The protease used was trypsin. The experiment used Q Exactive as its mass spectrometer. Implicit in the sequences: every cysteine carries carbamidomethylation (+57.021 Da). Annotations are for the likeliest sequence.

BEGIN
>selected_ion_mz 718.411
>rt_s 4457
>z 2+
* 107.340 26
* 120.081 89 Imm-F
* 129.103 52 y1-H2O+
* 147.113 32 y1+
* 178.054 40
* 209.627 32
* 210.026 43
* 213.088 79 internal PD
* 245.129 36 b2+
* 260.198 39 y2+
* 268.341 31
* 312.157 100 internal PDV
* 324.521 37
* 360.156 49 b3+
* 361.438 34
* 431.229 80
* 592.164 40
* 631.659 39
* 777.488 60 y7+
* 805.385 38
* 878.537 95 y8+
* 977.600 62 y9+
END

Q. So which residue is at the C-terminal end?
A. Lysine, symbol K.

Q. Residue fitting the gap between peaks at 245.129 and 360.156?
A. A difference of 115.027 is observed; it matches aspartate (D), residue mass 115.027.

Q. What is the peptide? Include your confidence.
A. FPDVVTFVTGIIK, 0.99